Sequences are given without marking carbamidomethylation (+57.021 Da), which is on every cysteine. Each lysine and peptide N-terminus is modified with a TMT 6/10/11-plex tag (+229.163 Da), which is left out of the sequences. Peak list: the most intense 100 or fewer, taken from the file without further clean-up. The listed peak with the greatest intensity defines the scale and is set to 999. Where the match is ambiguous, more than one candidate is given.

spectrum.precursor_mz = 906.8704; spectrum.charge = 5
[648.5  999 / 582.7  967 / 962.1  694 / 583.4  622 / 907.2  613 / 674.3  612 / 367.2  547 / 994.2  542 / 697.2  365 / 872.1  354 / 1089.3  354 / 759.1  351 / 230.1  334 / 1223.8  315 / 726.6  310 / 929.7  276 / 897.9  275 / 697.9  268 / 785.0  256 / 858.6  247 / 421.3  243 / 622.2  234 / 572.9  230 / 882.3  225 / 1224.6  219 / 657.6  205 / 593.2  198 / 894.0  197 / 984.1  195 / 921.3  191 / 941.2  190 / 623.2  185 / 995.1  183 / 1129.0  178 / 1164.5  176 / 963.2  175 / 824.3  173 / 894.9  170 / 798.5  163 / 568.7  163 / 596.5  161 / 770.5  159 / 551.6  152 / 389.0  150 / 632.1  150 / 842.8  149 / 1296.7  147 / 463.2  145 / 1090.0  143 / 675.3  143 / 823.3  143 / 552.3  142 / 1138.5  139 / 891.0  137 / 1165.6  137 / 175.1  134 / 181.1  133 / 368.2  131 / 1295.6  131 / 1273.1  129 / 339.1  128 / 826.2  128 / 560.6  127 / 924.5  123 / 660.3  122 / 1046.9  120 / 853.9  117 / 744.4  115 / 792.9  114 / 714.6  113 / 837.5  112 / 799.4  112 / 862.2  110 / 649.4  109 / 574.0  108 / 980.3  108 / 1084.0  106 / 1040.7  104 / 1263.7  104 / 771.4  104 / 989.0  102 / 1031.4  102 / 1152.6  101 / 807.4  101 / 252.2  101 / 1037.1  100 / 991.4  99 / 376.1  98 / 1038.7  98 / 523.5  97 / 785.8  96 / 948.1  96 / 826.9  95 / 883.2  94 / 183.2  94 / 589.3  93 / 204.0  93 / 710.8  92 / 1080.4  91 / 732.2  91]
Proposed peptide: HPELTKPPPLM(+15.99)AAEPTAPLSHSASSDPADRLS(+79.97)PFLAAR
How sure: favoured, 80%
Other possibilities: HPELTKPPPLM(+15.99)AAEPTAPLSHS(+79.97)ASSDPADRLSPFLAAR [outside chance, 5%]; HPELTKPPPLM(+15.99)AAEPTAPLSHSASS(+79.97)DPADRLSPFLAAR [outside chance, 5%]
The fragments leave the site open.
From protein: TBC1 domain family member 24 (TBC1D24, Q9ULP9)
Protein positions: 449-486
Species: Homo sapiens
Precursor neutral mass: 4529.316 Da
Labelled peaks under the best match:
648.5 y12-H3PO4^2+
582.7 b6^2+
674.3 y6
367.2 b1
994.2 b14^2+
872.1 y17-H3PO4^2+
1089.3 y21-H3PO4^2+ or y20^2+
759.1 y21^3+
1223.8 y24-H3PO4^2+ or y23^2+
726.6 y21-H3PO4^3+ or y20^3+
929.7 b13^2+
785.0 b10^2+
858.6 b11^2+
593.2 b3
894.0 b12^2+
1296.7 y11
675.3 y6 13C
175.1 y1
368.2 b1 13C
807.4 b5

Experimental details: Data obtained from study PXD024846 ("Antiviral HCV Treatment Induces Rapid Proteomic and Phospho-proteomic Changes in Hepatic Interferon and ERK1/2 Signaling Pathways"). Organism(s): Homo sapiens. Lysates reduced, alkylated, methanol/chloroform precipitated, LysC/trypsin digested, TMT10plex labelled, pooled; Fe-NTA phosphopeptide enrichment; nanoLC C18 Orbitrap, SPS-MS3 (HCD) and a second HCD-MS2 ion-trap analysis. Experimental condition: material: liver biopsy; clinical group: chronic hepatitis C virus infection; treatment: before and after direct-acting antiviral therapy mixed in TMT plex. Mass spectrometer: Orbitrap Fusion. Fragment tolerance: 0.5 m/z.